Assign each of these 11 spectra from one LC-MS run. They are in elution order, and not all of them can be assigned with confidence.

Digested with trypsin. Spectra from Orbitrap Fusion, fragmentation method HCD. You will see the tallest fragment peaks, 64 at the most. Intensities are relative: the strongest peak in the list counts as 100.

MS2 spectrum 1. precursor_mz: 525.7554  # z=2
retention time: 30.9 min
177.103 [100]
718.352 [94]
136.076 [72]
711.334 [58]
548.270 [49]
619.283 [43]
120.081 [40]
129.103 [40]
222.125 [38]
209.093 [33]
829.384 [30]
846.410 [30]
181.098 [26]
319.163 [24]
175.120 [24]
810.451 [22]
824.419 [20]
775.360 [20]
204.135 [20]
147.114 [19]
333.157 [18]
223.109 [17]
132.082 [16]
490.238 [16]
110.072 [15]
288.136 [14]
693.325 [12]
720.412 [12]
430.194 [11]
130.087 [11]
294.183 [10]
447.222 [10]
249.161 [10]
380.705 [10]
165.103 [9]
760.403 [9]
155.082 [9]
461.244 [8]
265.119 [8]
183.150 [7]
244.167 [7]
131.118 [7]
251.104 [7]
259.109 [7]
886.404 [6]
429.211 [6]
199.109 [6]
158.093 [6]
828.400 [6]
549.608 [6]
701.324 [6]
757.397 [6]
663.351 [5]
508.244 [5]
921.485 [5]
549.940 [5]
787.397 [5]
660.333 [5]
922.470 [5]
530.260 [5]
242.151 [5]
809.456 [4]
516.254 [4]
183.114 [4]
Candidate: EPIYTQN[Deamidated]GK, probability 0.99
Assignments:
y1: 147.11
y2: 204.14
y3: 319.16
y4: 447.22
y5: 548.27
y6: 711.33
y7: 824.42
y8^2: 461.24
y1-H2O: 129.10
y1-NH3: 130.09
y4-H2O: 429.21
y4-NH3: 430.19
y5-H2O: 530.26
y6-H2O: 693.33
b2-H2O: 209.09
b7-H2O: 829.38
b8-H2O: 886.40
a2: 199.11
imm. Y: 136.08

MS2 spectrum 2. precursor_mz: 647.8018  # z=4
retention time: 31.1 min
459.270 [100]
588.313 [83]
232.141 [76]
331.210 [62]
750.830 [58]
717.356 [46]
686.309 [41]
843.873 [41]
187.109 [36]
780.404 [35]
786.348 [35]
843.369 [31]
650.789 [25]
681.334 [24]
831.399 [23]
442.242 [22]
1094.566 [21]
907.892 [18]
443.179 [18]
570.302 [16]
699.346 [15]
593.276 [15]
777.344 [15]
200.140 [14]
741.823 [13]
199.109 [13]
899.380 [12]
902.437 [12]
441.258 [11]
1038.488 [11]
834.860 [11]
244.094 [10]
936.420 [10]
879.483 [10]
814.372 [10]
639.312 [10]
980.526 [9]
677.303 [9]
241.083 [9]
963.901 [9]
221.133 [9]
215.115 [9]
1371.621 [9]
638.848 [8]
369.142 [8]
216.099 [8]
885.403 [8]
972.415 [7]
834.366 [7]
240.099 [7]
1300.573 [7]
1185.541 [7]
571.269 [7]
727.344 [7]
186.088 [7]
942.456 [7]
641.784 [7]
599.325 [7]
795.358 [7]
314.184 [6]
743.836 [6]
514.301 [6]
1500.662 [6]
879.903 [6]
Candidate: SVPTEDKKQDQDN[Deamidated]AEANEEQVGR, probability 0.55; alternatively SVPTEDKKQDQ[Deamidated]DNAEANEEQVGR, probability 0.10; alternatively SVPTEDKKQ[Deamidated]DQDNAEANEEQVGR, probability 0.10
Assignments for the first candidate:
y2: 232.14
y3: 331.21
y4: 459.27
y5: 588.31
y6: 717.36
y7: 831.40
y8: 902.44
b2: 187.11
b13^2: 743.84
b15^2: 843.87
b17^2: 936.42
b21^3: 786.35
y2-NH3: 215.12
y3-NH3: 314.18
y4-H2O: 441.26
y4-NH3: 442.24
y5-H2O: 570.30
y6-H2O: 699.35
y7-NH3: 814.37
y8-NH3: 885.40
y16-NH3^2: 907.89
internal AN: 186.09
internal PT: 199.11
internal QD-CO: 216.10
internal QD: 244.09
internal PTED: 443.18

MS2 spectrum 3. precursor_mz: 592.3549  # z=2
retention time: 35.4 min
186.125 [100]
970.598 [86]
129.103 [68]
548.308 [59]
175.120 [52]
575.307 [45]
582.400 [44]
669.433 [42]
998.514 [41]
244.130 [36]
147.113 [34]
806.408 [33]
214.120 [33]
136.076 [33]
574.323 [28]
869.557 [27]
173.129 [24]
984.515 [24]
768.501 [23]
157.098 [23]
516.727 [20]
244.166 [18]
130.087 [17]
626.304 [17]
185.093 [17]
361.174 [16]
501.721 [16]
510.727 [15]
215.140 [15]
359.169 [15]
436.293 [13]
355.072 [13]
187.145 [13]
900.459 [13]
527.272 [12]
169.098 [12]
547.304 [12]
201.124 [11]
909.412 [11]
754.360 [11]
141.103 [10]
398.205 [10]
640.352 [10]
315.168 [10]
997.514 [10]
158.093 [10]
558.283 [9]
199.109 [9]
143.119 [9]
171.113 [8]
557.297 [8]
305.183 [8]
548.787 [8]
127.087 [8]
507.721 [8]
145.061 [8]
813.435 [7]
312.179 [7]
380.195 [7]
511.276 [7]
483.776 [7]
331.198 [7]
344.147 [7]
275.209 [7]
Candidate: NVTTVSPPLKK, probability 0.99
Assignments:
y1: 147.11
y2: 275.21
y5: 582.40
y6: 669.43
y7: 768.50
y8: 869.56
y9: 970.60
b2: 214.12
b3: 315.17
y1-H2O: 129.10
y1-NH3: 130.09
b4-H2O: 398.21
a2: 186.13
internal PPLK: 436.29

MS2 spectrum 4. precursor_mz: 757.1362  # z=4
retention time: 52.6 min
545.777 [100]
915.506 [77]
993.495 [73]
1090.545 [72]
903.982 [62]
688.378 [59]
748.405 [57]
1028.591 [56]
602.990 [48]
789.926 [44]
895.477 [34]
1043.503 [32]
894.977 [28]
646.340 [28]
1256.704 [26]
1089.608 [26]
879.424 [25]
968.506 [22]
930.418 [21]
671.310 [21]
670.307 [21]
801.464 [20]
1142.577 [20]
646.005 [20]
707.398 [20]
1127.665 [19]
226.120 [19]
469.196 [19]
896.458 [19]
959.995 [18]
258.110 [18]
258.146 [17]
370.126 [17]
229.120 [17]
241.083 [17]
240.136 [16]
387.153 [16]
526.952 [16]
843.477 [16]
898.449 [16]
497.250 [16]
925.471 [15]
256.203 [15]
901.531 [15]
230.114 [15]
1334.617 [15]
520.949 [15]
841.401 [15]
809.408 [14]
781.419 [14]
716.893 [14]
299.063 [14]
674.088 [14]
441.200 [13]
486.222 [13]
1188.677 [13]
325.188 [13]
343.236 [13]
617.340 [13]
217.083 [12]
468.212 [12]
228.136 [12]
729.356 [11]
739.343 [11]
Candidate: RPRPDREETLVTQIDEPPSYE[Carbamidomethyl]EALK, probability 0.20; alternatively RPRPDREETLVTQIDEPPSYEE[Carbamidomethyl]ALK, probability 0.15
Assignments for the first candidate:
y5: 646.34
y6: 809.41
y8: 993.50
y8^2: 497.25
y9: 1090.55
y9^2: 545.78
y11: 1334.62
b13^2: 789.93
b13^3: 526.95
b15^2: 903.98
b15^3: 602.99
b16^2: 968.51
b16^3: 646.01
b12-H2O^2: 716.89
b13-NH3^2: 781.42
b15-H2O^2: 894.98
b15-NH3^2: 895.48
b16-NH3^2: 960.00
internal ID: 229.12
internal TQ: 230.11
internal E[Carbamidomethyl]EA: 387.15
internal QIDE: 486.22

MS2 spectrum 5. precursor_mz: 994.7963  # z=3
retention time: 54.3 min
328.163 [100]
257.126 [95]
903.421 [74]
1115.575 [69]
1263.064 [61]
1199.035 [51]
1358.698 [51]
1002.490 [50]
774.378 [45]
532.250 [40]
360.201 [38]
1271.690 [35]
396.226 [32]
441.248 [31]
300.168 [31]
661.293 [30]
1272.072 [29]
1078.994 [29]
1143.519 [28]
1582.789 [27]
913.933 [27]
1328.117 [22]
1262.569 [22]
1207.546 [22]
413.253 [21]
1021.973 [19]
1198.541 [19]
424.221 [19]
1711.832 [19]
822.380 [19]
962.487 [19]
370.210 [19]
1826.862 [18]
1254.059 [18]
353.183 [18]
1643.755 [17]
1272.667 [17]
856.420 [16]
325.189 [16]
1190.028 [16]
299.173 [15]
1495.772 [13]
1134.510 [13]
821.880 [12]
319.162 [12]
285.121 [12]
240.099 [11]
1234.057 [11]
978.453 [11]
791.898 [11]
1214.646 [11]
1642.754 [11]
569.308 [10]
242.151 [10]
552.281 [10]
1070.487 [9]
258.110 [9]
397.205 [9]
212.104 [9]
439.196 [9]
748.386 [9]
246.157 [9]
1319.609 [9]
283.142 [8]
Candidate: AANALQQENSEN[Deamidated]ESHSGVLVELEGDNAR, probability 0.99
Assignments:
y2: 246.16
y3: 360.20
y5: 532.25
y6: 661.29
y7: 774.38
y8: 903.42
y9: 1002.49
y10: 1115.58
y11: 1214.65
y13: 1358.70
y14^2: 748.39
y15: 1582.79
y15^2: 791.90
y16: 1711.83
y16^2: 856.42
y17: 1826.86
y17^2: 913.93
y18^2: 978.45
y19^2: 1021.97
y20^2: 1078.99
y21^2: 1143.52
y22^2: 1207.55
y24^2: 1328.12
b3: 257.13
b4: 328.16
b5: 441.25
b6: 569.31
y20-NH3^2: 1070.49
y21-H2O^2: 1134.51
y22-H2O^2: 1198.54
y22-NH3^2: 1199.04
y23-H2O^2: 1262.57
y23-NH3^2: 1263.06
y24-NH3^2: 1319.61
b3-NH3: 240.10
b5-NH3: 424.22
b6-NH3: 552.28
a4: 300.17
a5: 413.25
internal LQ: 242.15
internal QE: 258.11
internal NAL: 299.17
internal LQQ: 370.21

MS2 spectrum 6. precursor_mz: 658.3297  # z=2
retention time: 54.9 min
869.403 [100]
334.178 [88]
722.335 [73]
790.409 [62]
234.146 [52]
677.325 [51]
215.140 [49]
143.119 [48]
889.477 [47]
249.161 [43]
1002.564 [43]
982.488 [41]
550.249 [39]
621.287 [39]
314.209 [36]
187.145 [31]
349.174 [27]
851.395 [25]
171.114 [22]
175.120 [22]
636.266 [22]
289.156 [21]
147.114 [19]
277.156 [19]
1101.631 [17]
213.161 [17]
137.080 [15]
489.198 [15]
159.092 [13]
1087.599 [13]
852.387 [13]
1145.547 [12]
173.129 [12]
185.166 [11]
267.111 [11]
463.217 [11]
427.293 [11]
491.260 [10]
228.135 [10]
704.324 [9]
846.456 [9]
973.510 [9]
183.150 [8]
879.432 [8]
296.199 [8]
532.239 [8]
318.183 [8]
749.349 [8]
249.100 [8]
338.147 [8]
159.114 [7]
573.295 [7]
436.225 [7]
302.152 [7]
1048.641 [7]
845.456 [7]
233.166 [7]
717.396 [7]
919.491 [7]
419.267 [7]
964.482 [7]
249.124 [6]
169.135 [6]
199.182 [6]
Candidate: GLYLFTASNN[Deamidated]SK, probability 0.98
Assignments:
y1: 147.11
y2: 234.15
y3: 349.17
y4: 463.22
y5: 550.25
y6: 621.29
y7: 722.34
y8: 869.40
y9: 982.49
y10: 1145.55
b2: 171.11
b3: 334.18
y5-H2O: 532.24
y7-H2O: 704.32
y8-H2O: 851.40
y9-H2O: 964.48
a2: 143.12
internal FT: 249.12
internal LY-CO: 249.16
internal LY: 277.16

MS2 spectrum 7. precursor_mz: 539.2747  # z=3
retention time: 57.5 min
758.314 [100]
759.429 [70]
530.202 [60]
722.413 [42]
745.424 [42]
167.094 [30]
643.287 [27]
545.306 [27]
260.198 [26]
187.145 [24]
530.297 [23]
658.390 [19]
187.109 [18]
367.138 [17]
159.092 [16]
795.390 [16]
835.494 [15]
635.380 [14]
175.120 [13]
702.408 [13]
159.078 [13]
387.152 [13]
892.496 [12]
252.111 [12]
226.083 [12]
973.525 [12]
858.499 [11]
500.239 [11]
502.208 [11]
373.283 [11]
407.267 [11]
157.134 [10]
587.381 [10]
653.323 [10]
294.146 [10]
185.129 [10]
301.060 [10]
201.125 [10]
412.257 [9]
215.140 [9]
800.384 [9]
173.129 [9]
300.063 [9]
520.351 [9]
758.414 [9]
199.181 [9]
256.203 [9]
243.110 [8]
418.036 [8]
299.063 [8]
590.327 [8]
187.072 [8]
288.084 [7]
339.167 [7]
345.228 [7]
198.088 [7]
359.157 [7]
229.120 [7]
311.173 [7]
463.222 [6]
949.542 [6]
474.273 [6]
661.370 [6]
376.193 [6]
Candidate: H[Carbamidomethyl]GDYLDVGDDVLLK, probability 0.25; alternatively [Carbamidomethyl]-HGDYLDVGDDVLLK, probability 0.15
Assignments for the first candidate:
y2: 260.20
y3: 373.28
y3^2: 187.15
y5: 587.38
y6: 702.41
y7: 759.43
y8: 858.50
y9: 973.53
b2: 252.11
b3: 367.14
b4: 530.20
b5: 643.29
b6: 758.31
a1: 167.09
a4: 502.21
internal LD-CO: 201.13
internal LD: 229.12
internal GDD: 288.08
internal DVGD: 387.15

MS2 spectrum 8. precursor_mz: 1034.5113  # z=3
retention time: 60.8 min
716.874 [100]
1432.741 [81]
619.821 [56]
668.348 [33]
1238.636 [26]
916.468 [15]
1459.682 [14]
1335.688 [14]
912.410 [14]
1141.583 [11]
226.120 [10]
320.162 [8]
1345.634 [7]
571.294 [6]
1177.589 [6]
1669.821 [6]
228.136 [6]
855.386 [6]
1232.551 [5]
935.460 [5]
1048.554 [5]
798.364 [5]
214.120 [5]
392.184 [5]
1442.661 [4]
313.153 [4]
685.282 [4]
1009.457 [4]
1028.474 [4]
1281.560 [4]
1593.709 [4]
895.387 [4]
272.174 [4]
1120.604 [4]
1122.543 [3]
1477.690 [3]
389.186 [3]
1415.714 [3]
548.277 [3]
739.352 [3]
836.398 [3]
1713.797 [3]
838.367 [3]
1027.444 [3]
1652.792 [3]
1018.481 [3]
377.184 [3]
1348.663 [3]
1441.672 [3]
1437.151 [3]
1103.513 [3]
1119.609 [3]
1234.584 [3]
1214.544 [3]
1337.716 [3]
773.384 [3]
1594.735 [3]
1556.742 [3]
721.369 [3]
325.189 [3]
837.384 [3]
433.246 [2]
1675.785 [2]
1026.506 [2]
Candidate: GVYLDPQSGEE[Carbamidomethyl]LNPIPPPPQPYQQQPR, probability 0.40; alternatively GVYLDPQSGE[Carbamidomethyl]ELNPIPPPPQPYQQQPR, probability 0.35
Assignments for the first candidate:
y2: 272.17
y7: 916.47
y9: 1141.58
y9^2: 571.29
y10: 1238.64
y10^2: 619.82
y11: 1335.69
y11^2: 668.35
y12: 1432.74
y12^2: 716.87
b3: 320.16
b4: 433.25
b5: 548.28
b7: 773.38
b11: 1232.55
b12: 1345.63
b13: 1459.68
b14: 1556.74
b15: 1669.82
y12-NH3: 1415.71
b10-H2O: 1028.47
b11-H2O: 1214.54
b13-H2O: 1441.67
b13-NH3: 1442.66
b15-NH3: 1652.79
internal PQ: 226.12
internal LN: 228.14
internal PQS: 313.15
internal LNP: 325.19
internal QPY: 389.19
internal YLD: 392.18
internal PQSGEE[Carbamidomethyl]: 685.28

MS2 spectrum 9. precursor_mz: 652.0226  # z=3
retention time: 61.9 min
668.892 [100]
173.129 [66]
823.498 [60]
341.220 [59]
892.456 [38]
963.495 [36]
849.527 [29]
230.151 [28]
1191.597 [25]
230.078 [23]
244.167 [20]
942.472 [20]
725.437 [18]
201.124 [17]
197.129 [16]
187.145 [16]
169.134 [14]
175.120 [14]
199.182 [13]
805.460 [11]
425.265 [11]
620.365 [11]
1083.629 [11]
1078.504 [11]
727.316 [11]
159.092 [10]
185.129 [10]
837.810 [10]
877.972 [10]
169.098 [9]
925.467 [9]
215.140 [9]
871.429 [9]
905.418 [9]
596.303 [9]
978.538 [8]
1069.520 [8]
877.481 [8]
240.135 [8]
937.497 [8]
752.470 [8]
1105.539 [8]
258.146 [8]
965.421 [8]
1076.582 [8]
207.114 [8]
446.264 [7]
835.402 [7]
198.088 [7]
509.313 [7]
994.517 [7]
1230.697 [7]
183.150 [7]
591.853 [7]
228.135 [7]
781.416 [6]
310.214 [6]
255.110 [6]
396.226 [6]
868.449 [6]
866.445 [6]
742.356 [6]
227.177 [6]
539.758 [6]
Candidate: SIEVTH[Carbamidomethyl]FAYPALNLPPK, probability 0.40; alternatively SIE[Carbamidomethyl]VTHFAYPALNLPPK, probability 0.15; alternatively [Carbamidomethyl]-SIEVTHFAYPALNLPPK, probability 0.15
Assignments for the first candidate:
y2: 244.17
y3: 341.22
y7: 752.47
y8: 849.53
y8^2: 425.27
y10: 1083.63
y11: 1230.70
b2: 201.12
b7: 871.43
b8: 942.47
b9: 1105.54
a2: 173.13
internal PALN: 396.23
internal PALNL: 509.31

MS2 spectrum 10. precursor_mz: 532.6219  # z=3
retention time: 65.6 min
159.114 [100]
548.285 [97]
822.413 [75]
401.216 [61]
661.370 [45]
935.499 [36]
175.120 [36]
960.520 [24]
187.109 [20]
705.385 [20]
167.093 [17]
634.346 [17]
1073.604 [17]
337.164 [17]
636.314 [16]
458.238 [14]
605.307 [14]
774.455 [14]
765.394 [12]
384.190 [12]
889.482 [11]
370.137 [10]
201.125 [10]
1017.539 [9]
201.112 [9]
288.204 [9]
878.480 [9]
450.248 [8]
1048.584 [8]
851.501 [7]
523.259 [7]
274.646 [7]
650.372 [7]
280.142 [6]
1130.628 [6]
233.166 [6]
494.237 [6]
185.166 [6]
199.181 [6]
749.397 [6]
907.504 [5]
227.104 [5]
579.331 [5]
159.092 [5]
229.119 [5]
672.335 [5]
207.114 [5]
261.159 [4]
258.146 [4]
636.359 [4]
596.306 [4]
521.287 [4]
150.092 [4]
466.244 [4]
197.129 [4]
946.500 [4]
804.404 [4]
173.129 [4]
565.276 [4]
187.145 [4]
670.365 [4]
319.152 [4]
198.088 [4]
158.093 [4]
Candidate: unknown

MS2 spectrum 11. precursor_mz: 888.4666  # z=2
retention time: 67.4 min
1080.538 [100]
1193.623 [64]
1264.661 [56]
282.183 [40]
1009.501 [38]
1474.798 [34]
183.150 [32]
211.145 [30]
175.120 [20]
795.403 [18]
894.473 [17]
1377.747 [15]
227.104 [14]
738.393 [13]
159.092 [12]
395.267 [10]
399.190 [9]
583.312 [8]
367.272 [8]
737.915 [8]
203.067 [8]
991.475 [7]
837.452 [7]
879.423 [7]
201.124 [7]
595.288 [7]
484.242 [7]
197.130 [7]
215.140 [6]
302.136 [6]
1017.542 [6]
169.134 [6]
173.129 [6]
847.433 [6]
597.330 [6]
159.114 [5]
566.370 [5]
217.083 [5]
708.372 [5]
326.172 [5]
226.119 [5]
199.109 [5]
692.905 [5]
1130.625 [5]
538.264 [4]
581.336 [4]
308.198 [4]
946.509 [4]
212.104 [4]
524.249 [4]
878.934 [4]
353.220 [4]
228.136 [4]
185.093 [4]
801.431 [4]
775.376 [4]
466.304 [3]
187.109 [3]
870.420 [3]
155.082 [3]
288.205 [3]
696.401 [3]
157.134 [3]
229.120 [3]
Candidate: SDVPLAIADVSLAYE[Carbamidomethyl]R, probability 0.75
Assignments:
y1: 175.12
y3: 524.25
y4: 595.29
y5: 708.37
y6: 795.40
y7: 894.47
y8: 1009.50
y9: 1080.54
y10: 1193.62
y11: 1264.66
y12: 1377.75
y13: 1474.80
b2: 203.07
b3: 302.14
b4: 399.19
b6: 583.31
b7: 696.40
internal VS-CO: 159.11
internal VP-CO: 169.13
internal SL-CO: 173.13
internal PL-CO: 183.15
internal VS: 187.11
internal VP: 197.13
internal SL: 201.12
internal PL: 211.15
internal PLA: 282.18
internal PLAI: 395.27
internal PLAIA: 466.30
internal PLAIAD: 581.34